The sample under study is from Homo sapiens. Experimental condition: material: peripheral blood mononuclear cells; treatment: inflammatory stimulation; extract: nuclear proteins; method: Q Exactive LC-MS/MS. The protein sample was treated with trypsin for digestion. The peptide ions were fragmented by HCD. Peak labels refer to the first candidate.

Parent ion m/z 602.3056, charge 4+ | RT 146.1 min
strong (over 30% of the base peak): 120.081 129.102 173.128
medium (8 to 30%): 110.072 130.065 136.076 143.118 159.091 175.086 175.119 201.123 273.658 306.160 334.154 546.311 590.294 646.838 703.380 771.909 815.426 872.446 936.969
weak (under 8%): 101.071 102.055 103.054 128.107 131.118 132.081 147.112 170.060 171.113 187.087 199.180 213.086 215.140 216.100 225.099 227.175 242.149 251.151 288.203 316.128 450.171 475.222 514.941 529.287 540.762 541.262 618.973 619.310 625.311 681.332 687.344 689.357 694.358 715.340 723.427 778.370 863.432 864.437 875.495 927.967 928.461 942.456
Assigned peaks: 102.055 = immonium E, 110.072 = immonium H, 120.081 = immonium F, 159.091 = immonium W, 173.128 = a2, 175.119 = y1, 199.180 = internal LL-CO, 201.123 = b2, 225.099 = internal SH, 227.175 = internal LL, 251.151 = internal HL, 273.658 = y4++, 306.160 = internal FW-CO, 316.128 = internal WE, 334.154 = internal FW, 514.941 = y13+++, 529.287 = y4-NH3, 540.762 = y9++, 541.262 = y9++ iso1, 546.311 = y4, 590.294 = y10++, 646.838 = y11++, 703.380 = y12++, 771.909 = y13++, 815.426 = y14++, 864.437 = b15-H2O++, 872.446 = y15++, 927.967 = y16-H2O++, 928.461 = y16-NH3++, 936.969 = y16++
Ranked matches:
1. SLFWENSHLLVNSFADNTRR, confident
Modifications: none
Chemical formula: C107H160N32O32
Calculated mass: 2405.1876 Da
Error: +2.3 ppm
Share of listed intensity explained: 67%
Protein match: ADP-ribosyl cyclase/cyclic ADP-ribose hydrolase 2 (BST1, Q10588)
Taxon: Homo sapiens
Neutral mass: 2405.193 Da
Residues whose order the peaks leave open: S1-L2, F3-W4, N12-D16, N17-R19